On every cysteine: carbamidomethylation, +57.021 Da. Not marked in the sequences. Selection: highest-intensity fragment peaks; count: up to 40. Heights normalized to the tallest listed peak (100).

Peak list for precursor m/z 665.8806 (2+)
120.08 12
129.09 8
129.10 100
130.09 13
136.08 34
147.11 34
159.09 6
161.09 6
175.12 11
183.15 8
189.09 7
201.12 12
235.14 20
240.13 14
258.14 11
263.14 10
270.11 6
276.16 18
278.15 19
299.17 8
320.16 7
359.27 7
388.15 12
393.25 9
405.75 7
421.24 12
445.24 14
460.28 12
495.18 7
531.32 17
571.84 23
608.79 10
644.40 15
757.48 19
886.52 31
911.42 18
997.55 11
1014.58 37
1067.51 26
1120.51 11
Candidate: STKQEILAALEK 99%
Modified residues: none | Formula: C58H103N15O20 | Monoisotopic mass: 1329.7504 Da | Precursor error: -2.8 ppm | Cleavages seen: 9 of 11 | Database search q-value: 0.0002 | Taxon: Homo sapiens | Observed mass: 1329.747 Da | Specificity: one end was not made by the enzyme | Residues whose order the peaks leave open: S1-T2, A9-L10
Assigned peaks: 147.11 y1 | 276.16 y2 | 460.28 y4 | 531.32 y5 | 644.40 y6 | 757.48 y7 | 886.52 y8 | 1014.58 y9 | 571.84 y10++ | 189.09 b2 | 445.24 b4 | 129.10 y1-H2O | 130.09 y1-NH3 | 258.14 y2-H2O | 997.55 y9-NH3 | 299.17 b3-H2O | 161.09 a2

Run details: Sample source (organism): Homo sapiens. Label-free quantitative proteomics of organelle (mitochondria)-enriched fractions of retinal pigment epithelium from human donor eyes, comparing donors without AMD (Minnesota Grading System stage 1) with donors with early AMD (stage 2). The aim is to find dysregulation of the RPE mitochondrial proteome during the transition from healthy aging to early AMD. Sample conditions: material: retinal pigment epithelium, organelle-enriched fraction; clinical group: no AMD (Minnesota Grading System stage 1). Proteins were cut into peptides with trypsin. MS/MS acquired on Orbitrap Fusion Lumos.